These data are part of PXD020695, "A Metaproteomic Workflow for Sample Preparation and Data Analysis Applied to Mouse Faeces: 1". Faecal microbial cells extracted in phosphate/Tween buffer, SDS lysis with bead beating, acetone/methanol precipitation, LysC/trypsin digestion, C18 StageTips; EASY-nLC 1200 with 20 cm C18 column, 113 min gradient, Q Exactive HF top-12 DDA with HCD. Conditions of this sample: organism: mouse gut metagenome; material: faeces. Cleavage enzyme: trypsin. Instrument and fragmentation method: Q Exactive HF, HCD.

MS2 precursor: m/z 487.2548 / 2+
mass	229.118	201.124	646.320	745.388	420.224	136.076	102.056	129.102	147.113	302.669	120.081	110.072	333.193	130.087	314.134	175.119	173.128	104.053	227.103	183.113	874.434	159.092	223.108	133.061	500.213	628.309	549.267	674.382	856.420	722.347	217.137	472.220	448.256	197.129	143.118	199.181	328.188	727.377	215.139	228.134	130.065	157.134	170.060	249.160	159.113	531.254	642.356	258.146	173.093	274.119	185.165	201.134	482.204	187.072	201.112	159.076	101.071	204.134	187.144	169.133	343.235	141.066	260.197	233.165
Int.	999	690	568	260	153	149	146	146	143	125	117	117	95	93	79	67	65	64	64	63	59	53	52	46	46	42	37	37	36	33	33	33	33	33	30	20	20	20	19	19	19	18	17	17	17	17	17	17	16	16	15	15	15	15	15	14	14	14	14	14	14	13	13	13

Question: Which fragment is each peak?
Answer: 229.118 b2 | 201.124 a2 | 646.320 y5 | 745.388 y6 | 420.224 y3 | 102.056 E immonium | 129.102 y1-H2O | 147.113 y1 | 333.193 y2 | 130.087 y1-NH3 | 314.134 int(PES) | 227.103 int(PE) | 874.434 y7 | 159.092 W immonium | 500.213 int(PESW) | 628.309 y5-H2O | 549.267 y4 | 856.420 y7-H2O | 197.129 int(VP) | 328.188 b3 | 727.377 y6-H2O | 531.254 y4-H2O | 274.119 int(SW) | 169.133 int(VP-CO)

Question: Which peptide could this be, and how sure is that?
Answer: VEVPESWK (99%)

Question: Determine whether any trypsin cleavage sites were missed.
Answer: None present.

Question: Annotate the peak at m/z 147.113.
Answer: The annotation at m/z 147.113 is y1, which stands for the last residue (K), charge 1+.

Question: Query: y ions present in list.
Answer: y1, y2, y3, y4, y5, y6 and y7.

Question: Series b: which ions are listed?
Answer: b2 and b3.